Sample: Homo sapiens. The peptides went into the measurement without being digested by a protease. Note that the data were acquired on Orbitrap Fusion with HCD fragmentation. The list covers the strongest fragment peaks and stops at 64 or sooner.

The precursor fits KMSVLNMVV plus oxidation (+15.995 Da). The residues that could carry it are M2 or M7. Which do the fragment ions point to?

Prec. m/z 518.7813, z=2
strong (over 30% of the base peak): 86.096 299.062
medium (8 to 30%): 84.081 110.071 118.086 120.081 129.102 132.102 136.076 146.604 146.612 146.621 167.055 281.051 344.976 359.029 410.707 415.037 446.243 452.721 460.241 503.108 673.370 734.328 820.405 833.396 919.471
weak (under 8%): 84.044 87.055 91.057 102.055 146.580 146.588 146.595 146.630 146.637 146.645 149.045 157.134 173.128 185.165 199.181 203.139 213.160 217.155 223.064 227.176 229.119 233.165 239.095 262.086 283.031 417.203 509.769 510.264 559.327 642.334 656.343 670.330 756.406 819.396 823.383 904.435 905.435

Modification at M7 explains b4 at 446.243, b5 at 559.327 and b6 at 673.370; modification at M2 does not. The modification is located at M7, i.e. KMSVLNM[+15.9949]VV.

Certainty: 99%
Fragment matches: {"immonium K-NH3": 84.08, "immonium L/I": 86.10, "immonium N": 87.06, "y1": 118.09, "y2": 217.16, "b7++": 410.71, "b4": 446.24, "b8++": 460.24, "parent-NH3++": 510.26, "b5": 559.33, "b6-NH3": 656.34, "b6": 673.37, "b7-CH4SO": 756.41, "b7": 820.41, "b8": 919.47}